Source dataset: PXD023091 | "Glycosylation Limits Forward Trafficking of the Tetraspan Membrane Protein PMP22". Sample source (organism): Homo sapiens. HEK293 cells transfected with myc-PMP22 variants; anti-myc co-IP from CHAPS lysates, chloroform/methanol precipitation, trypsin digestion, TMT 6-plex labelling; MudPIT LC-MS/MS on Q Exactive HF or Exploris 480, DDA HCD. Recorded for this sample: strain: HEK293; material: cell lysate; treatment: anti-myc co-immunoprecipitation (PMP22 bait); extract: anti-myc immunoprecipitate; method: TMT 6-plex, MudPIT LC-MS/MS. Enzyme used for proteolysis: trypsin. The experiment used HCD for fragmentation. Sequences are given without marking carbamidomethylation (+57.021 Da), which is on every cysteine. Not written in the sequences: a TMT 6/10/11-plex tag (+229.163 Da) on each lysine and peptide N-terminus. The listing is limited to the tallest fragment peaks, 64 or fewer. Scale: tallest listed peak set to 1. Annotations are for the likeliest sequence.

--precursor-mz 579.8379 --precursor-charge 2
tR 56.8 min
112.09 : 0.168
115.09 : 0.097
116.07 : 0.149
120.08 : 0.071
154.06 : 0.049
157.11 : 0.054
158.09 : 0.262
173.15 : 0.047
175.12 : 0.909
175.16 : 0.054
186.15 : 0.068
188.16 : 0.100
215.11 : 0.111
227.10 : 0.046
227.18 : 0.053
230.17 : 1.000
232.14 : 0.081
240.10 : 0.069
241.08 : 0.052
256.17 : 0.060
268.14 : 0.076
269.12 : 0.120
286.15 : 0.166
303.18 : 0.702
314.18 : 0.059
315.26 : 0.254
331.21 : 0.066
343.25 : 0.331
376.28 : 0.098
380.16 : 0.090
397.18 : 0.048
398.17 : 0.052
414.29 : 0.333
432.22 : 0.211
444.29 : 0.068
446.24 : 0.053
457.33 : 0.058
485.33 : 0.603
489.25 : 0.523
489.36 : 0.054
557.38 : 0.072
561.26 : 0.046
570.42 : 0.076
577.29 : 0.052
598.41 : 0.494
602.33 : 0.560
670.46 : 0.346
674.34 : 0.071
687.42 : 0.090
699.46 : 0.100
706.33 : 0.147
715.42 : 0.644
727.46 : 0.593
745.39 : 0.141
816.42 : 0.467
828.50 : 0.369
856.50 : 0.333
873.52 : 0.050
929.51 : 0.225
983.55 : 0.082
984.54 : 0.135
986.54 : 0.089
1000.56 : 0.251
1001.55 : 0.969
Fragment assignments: 175.12 is y1 +R; 303.18 is y2 +Q; 432.22 is y3 +E; 561.26 is y4 +E; 674.34 is y5 +L; 745.39 is y6 +A; 816.42 is y7 +A; 343.25 is b1 +L; 414.29 is b2 +A; 485.33 is b3 +A; 598.41 is b4 +L; 727.46 is b5 +E; 856.50 is b6 +E; 157.11 is y1-H2O; 158.09 is y1-NH3; 286.15 is y2-NH3; 315.26 is a1; 457.33 is a3; 570.42 is a4; 699.46 is a5; 828.50 is a6; 256.17 is internal AAL; 112.09 is Imm-R-NH3; 230.17 is intact tag
Peptide call: LAALEEQR [near certain]
Molecular formula: C47[13C]4H88N13[15N]O16
Theoretical neutral mass: 1157.6607 Da
Precursor mass error: +0.4 ppm
Bonds covered: 7 of 7
Source protein: Pescadillo homolog (PES1, O00541)
Residues: 496-503
Species: Homo sapiens